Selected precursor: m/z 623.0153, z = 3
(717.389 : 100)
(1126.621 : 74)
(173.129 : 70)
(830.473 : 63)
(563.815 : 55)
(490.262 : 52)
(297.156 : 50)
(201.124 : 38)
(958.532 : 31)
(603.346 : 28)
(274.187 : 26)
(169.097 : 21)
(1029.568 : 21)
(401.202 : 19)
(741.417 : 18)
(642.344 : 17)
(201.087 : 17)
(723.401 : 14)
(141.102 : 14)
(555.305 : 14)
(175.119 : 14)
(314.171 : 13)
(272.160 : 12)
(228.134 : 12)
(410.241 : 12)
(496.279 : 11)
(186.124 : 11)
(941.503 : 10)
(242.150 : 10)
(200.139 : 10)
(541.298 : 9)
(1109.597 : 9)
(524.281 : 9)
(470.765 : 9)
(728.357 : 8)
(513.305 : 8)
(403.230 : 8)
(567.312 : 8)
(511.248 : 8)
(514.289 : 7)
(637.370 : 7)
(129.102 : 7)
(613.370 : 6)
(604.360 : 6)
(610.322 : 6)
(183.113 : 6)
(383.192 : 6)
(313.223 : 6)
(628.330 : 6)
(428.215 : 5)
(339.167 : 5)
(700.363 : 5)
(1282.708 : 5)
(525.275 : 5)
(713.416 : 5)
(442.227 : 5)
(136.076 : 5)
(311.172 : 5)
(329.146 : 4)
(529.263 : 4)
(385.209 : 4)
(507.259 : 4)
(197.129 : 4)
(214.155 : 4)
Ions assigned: 175.119 [y1 +R]; 274.187 [y2 +V]; 403.230 [y3 +E]; 490.262 [y4 +S]; 603.346 [y5 +I]; 717.389 [y6 +N]; 830.473 [y7 +I]; 958.532 [y8 +Q]; 1029.568 [y9 +A]; 1126.621 [y10 +P]; 563.815 [y10^2]; 1282.708 [y12 +GV]; 201.124 [b2 +TV]; 272.160 [b3 +A]; 401.202 [b4 +E]; 514.289 [b5 +I]; 642.344 [b7 +AG]; 741.417 [b8 +V]; 700.363 [y6-NH3]; 941.503 [y8-NH3]; 470.765 [y8-H2O^2]; 1109.597 [y10-NH3]; 555.305 [y10-NH3^2]; 183.113 [b2-H2O]; 383.192 [b4-H2O]; 496.279 [b5-H2O]; 567.312 [b6-H2O]; 723.401 [b8-H2O]; 173.129 [a2]; 713.416 [a8]; 141.102 [internal PA-CO]; 169.097 [internal PA]; 197.129 [internal VP]; 200.139 [internal IN-CO]; 201.087 [internal AE]; 214.155 [internal QI-CO]; 228.134 [internal IN]; 242.150 [internal QI]; 297.156 [internal PAQ]; 314.171 [internal AEI]; 385.209 [internal AEIA]; 410.241 [internal PAQI]; 524.281 [internal PAQIN]; 637.370 [internal PAQINI]; 525.275 [internal PAQIN isotope]; 604.360 [y5 isotope]
Hits: {"TVAEIAGVPAQINISEVR": "99%"}
Mods: none
Monoisotopic mass: 1866.0211 Da
Matched intensity: 89%
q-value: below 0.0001
From protein: Small ribosomal subunit protein uS3 (rpsC, Q7MYF7)
Protein positions: 90-107
Taxon: Photorhabdus laumondii
Order not shown by the fragments: T1-V2

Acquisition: The specimen is from Photorhabdus laumondii. Proteolytic enzyme: trypsin. The mass spectrometer used for acquisition was Q Exactive.